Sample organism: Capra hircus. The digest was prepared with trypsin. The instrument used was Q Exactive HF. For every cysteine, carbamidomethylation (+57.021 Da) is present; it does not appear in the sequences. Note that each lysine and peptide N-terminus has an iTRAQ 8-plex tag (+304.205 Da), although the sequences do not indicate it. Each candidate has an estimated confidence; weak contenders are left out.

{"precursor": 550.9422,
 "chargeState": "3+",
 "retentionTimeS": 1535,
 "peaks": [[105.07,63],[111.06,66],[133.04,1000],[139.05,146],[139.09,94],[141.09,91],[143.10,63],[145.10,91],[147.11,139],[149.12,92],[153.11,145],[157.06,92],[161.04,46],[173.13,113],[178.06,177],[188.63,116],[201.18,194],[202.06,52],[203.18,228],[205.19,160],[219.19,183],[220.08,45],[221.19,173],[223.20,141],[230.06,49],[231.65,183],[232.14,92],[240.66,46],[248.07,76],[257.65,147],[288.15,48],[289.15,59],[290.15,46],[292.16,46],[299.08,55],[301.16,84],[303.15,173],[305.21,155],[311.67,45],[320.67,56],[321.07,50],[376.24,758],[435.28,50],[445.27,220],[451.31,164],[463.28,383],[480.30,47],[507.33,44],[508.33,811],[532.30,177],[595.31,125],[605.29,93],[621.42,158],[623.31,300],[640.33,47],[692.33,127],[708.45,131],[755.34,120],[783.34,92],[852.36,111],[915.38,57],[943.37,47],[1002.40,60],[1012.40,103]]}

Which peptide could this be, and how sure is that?
ASCCCSLGK - confident

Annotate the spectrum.
133.04  immonium C(cam)
305.21  cleaved tag
376.24  b1
435.28  a2
445.27  b2-H2O
451.31  y1
463.28  b2
508.33  y2
595.31  a3
605.29  b3-H2O
621.42  y3
623.31  b3
708.45  y4
755.34  a4
783.34  b4
915.38  a5
943.37  b5
1012.40  b6-H2O

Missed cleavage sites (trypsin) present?
No missed sites.